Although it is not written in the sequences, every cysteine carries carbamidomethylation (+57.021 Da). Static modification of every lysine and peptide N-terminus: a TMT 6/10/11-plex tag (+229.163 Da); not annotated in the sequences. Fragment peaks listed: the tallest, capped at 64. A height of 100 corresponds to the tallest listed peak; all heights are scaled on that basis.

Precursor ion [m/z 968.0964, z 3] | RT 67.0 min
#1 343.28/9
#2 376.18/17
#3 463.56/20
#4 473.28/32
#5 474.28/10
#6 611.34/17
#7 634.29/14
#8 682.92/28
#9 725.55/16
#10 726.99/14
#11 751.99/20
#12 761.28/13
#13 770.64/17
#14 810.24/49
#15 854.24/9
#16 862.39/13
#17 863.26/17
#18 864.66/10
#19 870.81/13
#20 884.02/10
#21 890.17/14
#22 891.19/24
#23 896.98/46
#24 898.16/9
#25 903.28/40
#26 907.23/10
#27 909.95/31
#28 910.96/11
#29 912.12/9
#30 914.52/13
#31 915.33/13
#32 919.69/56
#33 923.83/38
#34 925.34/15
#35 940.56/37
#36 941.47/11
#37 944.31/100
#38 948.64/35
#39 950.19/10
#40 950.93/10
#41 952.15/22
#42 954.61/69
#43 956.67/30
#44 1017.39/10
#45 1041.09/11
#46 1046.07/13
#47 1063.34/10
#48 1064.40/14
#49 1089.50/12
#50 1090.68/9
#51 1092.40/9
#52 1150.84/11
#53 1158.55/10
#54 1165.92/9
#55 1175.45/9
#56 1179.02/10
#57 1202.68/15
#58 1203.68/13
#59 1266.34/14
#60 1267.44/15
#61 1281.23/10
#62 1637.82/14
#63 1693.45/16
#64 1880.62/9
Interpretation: LPAS[Phospho]PSGSEDLSSVS[Phospho]SSPTSS[Phospho]PK
How sure: 25%
Other possibilities: LPAS[Phospho]PSGSEDLSSVSS[Phospho]SPTSS[Phospho]PK [25%]; LPAS[Phospho]PSGSEDLSSVSSS[Phospho]PTSS[Phospho]PK [15%]; LPAS[Phospho]PSGSEDLSSVSSS[Phospho]PTS[Phospho]SPK [5%]
Too few site-determining ions to place the modification firmly.
Neutral mass: 2901.267 Da
Explained peaks (best match):
#1 343.28/9 = b1
#2 376.18/17 = y1
#3 463.56/20 = unassigned
#4 473.28/32 = y2
#5 474.28/10 = y2 13C
#6 611.34/17 = unassigned
#7 634.29/14 = unassigned
#8 682.92/28 = unassigned
#9 725.55/16 = unassigned
#10 726.99/14 = y11^2+
#11 751.99/20 = unassigned
#12 761.28/13 = unassigned
#13 770.64/17 = y12^2+
#14 810.24/49 = unassigned
#15 854.24/9 = unassigned
#16 862.39/13 = b6
#17 863.26/17 = unassigned
#18 864.66/10 = unassigned
#19 870.81/13 = unassigned
#20 884.02/10 = unassigned
#21 890.17/14 = unassigned
#22 891.19/24 = unassigned
#23 896.98/46 = b16-98^2+
#24 898.16/9 = unassigned
#25 903.28/40 = unassigned
#26 907.23/10 = unassigned
#27 909.95/31 = unassigned
#28 910.96/11 = unassigned
#29 912.12/9 = unassigned
#30 914.52/13 = y7-98
#31 915.33/13 = unassigned
#32 919.69/56 = b7
#33 923.83/38 = unassigned
#34 925.34/15 = y6
#35 940.56/37 = b17-98^2+
#36 941.47/11 = unassigned
#37 944.31/100 = unassigned
#38 948.64/35 = y15^2+
#39 950.19/10 = unassigned
#40 950.93/10 = unassigned
#41 952.15/22 = unassigned
#42 954.61/69 = unassigned
#43 956.67/30 = unassigned
#44 1017.39/10 = unassigned
#45 1041.09/11 = unassigned
#46 1046.07/13 = unassigned
#47 1063.34/10 = unassigned
#48 1064.40/14 = y18^2+
#49 1089.50/12 = unassigned
#50 1090.68/9 = unassigned
#51 1092.40/9 = unassigned
#52 1150.84/11 = unassigned
#53 1158.55/10 = unassigned
#54 1165.92/9 = unassigned
#55 1175.45/9 = unassigned
#56 1179.02/10 = unassigned
#57 1202.68/15 = unassigned
#58 1203.68/13 = unassigned
#59 1266.34/14 = y9
#60 1267.44/15 = y10-98
#61 1281.23/10 = unassigned
#62 1637.82/14 = unassigned
#63 1693.45/16 = unassigned
#64 1880.62/9 = unassigned

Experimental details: The sample was prepared from Homo sapiens. Sample conditions: strain: HEK293T; material: cells; extract: phosphopeptide enrichment (Fe-NTA); fraction: 2. Protease used: trypsin. Spectra from Orbitrap Fusion Lumos, fragmentation method CID. MS2 resolution: low (0.5 m/z tolerance).